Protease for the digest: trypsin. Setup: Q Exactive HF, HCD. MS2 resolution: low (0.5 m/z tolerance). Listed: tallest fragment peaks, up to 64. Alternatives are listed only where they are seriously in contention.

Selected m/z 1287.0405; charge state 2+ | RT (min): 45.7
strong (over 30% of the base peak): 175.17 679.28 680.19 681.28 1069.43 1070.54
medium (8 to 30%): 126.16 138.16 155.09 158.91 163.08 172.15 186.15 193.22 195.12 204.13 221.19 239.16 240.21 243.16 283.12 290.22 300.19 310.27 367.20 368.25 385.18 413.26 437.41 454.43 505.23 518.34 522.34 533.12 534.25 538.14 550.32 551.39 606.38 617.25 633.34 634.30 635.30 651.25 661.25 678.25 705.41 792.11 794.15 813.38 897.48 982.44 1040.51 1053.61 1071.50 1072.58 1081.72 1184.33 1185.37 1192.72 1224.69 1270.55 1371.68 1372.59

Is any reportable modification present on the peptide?
Yes. To report: carbamidomethylation on C11 and carbamidomethylation on C21.

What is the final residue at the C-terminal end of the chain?
Arginine, written R.

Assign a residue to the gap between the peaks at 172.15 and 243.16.
Between the peaks lies a gap of 71.01, matching alanine (A), for which the residue mass is 71.04.

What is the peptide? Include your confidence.
* NGAGLHTASSC[Carbamidomethyl]FWDSSTDGSC[Carbamidomethyl]TVR 99%

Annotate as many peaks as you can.
m/z 155.09: b2-NH3
m/z 172.15: b2
m/z 175.17: y1
m/z 243.16: b3
m/z 283.12: b4-NH3
m/z 300.19: b4
m/z 385.18: a5
m/z 413.26: b5
m/z 522.34: a6
m/z 550.32: b6
m/z 551.39: b6 M+1
m/z 633.34: b7-H2O
m/z 651.25: b7
m/z 679.28: y6
m/z 705.41: b8-NH3
m/z 982.44: y9
m/z 1069.43: y10
m/z 1070.54: y10 M+1
m/z 1371.68: b13-H2O

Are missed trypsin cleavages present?
Count: 0.

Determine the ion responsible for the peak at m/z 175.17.
At m/z 175.17 the ion is y1, which denotes the last residue (R), charge 1+.

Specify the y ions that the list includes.
y1, y6, y9 and y10.